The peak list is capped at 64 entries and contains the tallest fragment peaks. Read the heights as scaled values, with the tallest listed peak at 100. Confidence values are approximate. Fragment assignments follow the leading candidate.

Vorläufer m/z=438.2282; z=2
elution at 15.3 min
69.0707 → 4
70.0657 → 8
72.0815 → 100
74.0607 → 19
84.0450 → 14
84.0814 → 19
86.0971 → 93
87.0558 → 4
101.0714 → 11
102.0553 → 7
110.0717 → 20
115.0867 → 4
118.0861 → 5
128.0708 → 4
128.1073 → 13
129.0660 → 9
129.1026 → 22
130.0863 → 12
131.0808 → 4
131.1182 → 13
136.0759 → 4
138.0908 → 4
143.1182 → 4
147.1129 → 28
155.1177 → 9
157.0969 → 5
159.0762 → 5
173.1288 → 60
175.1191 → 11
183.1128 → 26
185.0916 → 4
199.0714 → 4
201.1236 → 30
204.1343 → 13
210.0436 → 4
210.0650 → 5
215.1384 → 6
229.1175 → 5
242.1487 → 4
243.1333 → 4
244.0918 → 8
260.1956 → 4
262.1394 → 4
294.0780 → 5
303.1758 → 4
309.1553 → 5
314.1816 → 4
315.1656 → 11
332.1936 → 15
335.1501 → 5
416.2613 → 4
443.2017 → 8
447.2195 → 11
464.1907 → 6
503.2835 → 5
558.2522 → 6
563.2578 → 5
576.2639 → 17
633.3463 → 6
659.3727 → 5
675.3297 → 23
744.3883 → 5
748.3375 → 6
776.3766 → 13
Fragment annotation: Imm-V at 72.0815; a2 at 173.1288; b2 at 201.1236; y1 at 147.1129; b2-H2O at 183.1128; y6 at 675.3297; y1-H2O at 129.1026; Imm-T at 74.0607; Imm-K-NH3 at 84.0814; y5 at 576.2639; y3 at 332.1936; Imm-E-H2O at 84.0450; y2 at 204.1343; y7 at 776.3766; y1-NH3 at 130.0863; y4 at 447.2195; Imm-Q at 101.0714; y3-NH3 at 315.1656; int DQ at 244.0918; Imm-E at 102.0553; y5-H2O at 558.2522; int VE at 229.1175; y3-H2O at 314.1816
Ranking:
1) VTVEDQGK [99%]
Modified residues: none | Monoisotopic mass: 874.4396 Da | Precursor mass error: +2.6 ppm | Explained intensity: 59% | Backbone bonds with an ion: 7 of 7 | Source protein: Small ribosomal subunit protein eS17 (rps-17, O01692) | Neutral mass: 874.442 Da | Cleavage: one end was not made by the enzyme | Residues the ladder does not order: none

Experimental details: Species listed for the study: Caenorhabditis elegans and Homo sapiens. Protease: trypsin. MS2 spectra: HCD, acquired on Q Exactive HF.